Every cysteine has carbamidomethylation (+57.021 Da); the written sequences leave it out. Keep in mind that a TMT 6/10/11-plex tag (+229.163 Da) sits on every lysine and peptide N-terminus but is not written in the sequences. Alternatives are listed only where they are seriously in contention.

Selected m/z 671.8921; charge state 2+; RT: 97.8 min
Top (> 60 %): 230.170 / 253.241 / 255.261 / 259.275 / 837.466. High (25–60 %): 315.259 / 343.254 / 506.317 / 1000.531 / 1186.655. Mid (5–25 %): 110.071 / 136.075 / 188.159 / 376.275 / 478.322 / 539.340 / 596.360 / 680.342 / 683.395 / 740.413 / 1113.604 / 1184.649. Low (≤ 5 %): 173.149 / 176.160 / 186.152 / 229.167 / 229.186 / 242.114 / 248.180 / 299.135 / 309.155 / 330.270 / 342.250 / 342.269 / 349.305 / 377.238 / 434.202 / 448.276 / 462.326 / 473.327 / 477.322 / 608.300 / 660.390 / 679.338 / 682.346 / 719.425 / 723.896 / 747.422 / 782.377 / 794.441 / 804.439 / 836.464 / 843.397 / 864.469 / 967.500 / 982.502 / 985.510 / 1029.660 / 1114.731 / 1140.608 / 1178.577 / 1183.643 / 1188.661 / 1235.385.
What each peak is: {"376.275": "y1", "539.340": "y2", "596.360": "y3", "683.395": "y4", "740.413": "y5", "837.466": "y6", "1000.531": "y7", "343.254": "b1", "506.317": "b2", "660.390": "b4", "747.422": "b5", "804.439": "b6", "967.500": "b7", "315.259": "a1", "478.322": "a2", "719.425": "a5", "242.114": "int PGS", "299.135": "int PGSG", "136.075": "immonium Y", "230.170": "whole tag"}
Putative peptide: IYPGSGYK
Assignment confidence: confident, 99%
Mods: only the fixed ones
Formula: C58[13C]8H101N11[15N]2O16
Calculated mass: 1341.7698 Da
Precursor mass error: -0.1 ppm
Intensity explained: 48%
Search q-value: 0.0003
Organism: Mytilus galloprovincialis
Neutral mass: 1341.770 Da
Order not shown by the fragments: none

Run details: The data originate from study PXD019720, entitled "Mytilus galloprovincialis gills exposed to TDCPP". The sample was sourced from Mytilus galloprovincialis. Sample conditions: run type: fraction series; material: gills; mixed conditions: control, solvent control (acetone) and TDCPP 10 µg/L at 7 and 28 days; extract: high pH reversed-phase peptide fraction; fraction: fraction 6. Proteolytic enzyme: trypsin. The data come from LTQ Orbitrap Elite.